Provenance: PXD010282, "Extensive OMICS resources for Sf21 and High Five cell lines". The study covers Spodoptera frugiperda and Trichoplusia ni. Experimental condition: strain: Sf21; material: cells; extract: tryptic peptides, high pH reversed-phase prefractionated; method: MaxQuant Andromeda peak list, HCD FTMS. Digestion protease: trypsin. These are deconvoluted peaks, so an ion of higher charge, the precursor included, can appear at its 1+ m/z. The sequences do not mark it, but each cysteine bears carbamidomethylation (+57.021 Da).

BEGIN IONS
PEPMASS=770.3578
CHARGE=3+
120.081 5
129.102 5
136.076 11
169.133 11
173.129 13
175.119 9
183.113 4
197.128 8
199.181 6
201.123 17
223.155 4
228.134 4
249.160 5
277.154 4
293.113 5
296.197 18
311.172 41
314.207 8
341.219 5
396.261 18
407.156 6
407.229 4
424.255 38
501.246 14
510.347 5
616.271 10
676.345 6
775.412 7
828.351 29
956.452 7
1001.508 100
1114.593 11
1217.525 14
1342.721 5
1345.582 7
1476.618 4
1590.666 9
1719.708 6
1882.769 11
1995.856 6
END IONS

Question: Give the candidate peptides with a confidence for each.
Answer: ISILYENMQTCKPDDYYR [99%]

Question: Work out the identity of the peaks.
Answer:
- y1+ +R, 175.119
- y3+ +YY, 501.246
- y4+ +D, 616.271
- y6+ +PD, 828.351
- y7+ +K, 956.452
- y9+ +TC, 1217.525
- y10+ +Q, 1345.582
- y11+ +M, 1476.618
- y12+ +N, 1590.666
- y13+ +E, 1719.708
- y14+ +Y, 1882.769
- y15+ +L, 1995.856
- b2+ +IS, 201.123
- b3+ +I, 314.207
- b2-H2O+, 183.113
- b3-H2O+, 296.197
- a2+, 173.129
- internal YEN, 407.156
- imm Y, 136.076